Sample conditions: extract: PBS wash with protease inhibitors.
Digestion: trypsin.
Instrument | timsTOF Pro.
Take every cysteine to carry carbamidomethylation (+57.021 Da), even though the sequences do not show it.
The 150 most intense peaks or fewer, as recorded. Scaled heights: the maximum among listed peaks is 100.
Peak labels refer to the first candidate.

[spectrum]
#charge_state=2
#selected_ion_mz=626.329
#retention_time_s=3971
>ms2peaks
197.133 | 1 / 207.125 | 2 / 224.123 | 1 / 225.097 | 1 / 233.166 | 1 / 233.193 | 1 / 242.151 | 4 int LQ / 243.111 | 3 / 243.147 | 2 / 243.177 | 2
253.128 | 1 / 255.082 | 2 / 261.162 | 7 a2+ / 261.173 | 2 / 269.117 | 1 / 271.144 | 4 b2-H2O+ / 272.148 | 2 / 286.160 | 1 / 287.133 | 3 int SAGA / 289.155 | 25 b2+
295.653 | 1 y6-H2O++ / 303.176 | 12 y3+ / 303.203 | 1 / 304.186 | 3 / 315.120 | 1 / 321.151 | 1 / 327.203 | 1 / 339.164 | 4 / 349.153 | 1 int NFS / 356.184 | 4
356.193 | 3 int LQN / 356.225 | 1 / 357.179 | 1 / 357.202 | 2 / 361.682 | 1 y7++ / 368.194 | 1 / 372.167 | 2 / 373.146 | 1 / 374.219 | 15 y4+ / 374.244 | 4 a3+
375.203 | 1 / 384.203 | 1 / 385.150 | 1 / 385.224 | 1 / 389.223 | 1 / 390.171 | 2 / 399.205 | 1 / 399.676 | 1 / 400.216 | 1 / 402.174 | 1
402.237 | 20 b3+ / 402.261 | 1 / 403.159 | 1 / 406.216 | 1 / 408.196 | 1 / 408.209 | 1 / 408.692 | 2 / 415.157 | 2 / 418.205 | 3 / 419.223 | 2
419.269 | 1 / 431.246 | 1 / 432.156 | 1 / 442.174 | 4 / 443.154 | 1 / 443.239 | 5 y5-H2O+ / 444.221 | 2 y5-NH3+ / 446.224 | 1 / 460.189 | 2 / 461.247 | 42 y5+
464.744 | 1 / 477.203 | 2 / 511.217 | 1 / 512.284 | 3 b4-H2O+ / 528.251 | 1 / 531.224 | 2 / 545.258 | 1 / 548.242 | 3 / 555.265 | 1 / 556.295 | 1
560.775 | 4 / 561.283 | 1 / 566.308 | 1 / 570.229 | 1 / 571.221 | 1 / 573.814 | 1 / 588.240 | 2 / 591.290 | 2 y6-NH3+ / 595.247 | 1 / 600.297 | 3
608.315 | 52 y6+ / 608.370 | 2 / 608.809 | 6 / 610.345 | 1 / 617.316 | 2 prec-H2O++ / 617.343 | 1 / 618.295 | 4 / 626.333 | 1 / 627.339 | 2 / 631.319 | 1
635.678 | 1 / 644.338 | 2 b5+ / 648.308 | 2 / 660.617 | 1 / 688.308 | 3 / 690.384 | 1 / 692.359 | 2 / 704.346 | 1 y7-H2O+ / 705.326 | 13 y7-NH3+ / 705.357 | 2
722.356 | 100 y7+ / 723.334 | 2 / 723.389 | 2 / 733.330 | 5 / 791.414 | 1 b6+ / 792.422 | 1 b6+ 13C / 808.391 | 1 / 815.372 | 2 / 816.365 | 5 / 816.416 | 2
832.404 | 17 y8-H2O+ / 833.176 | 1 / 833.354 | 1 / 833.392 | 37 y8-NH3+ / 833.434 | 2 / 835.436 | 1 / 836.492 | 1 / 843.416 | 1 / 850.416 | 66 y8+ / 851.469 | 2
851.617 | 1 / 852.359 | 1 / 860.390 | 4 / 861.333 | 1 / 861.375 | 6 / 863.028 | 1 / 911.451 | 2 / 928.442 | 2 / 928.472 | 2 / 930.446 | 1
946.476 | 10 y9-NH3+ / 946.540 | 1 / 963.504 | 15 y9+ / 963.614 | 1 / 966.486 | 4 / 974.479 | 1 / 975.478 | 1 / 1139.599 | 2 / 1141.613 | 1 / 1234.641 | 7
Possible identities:
1) (+27.99)-LFLQNFSAGAR (85%)
Mods: formylation on the N-terminus | Chemical formula: C57H86N16O16 | Share of listed intensity explained: 69% | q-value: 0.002